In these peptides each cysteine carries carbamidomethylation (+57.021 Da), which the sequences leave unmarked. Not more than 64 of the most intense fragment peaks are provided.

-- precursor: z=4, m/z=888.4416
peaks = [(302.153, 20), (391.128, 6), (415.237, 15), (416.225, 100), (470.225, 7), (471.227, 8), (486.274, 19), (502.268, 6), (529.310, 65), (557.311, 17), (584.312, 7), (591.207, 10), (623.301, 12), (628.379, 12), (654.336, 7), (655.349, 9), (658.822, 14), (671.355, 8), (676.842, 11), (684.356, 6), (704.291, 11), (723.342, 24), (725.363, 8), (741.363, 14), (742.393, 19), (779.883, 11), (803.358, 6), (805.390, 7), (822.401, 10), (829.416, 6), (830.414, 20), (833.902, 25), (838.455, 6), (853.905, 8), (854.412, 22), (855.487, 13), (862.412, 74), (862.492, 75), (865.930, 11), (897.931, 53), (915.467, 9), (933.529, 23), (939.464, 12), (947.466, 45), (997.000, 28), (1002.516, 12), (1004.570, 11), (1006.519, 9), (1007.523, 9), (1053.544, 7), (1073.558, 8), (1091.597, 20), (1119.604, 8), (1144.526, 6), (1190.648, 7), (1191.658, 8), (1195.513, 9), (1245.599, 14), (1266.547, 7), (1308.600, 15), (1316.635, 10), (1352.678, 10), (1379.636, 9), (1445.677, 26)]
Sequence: AVMLAANAIM(+15.99)AGDAEIVVAGGQENM(+15.99)SAAPHVLPGSR (high)
Elemental formula: C149H248N44O50S3 | Precursor error: -0.1 ppm | Cleavages seen: 26 of 35 | Protein: Acetyl-CoA acetyltransferase (phaA, P14611) | Protein positions: 94-129 | Species: Cupriavidus necator | Precursor neutral mass: 3549.737 Da
Assigned peaks:
416.225: y4
529.310: y5
628.379: y6
862.492: y8
933.529: y9
1004.570: y10
1091.597: y11
1352.678: y13
676.842: y13(2+)
741.363: y14(2+)
805.390: y15(2+)
833.902: y16(2+)
862.412: y17(2+)
897.931: y18(2+)
947.466: y19(2+)
997.000: y20(2+)
1053.544: y21(2+)
302.153: b3
415.237: b4
486.274: b5
557.311: b6
671.355: b7
742.393: b8
1002.516: b10
1073.558: b11
1245.599: b13
1316.635: b14
1445.677: b15
830.414: y17-CH4SO(2+)
853.905: y17-NH3(2+)
865.930: y18-CH4SO(2+)
915.467: y19-CH4SO(2+)
725.363: b8-NH3
838.455: b9-NH3
391.128: int(ENM(+15.99))

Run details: Source organism: Cupriavidus necator H16. Sample conditions: strain: H16 (DSM 428); genome: GCA_000009285.2; material: whole cells; setting: chemostat steady state; medium: minimal medium, ammonium limitation (fructose carbon source); dilution rate: 0.25 per hour. Digestion enzyme: trypsin. Fragmentation: HCD; instrument: Q Exactive HF.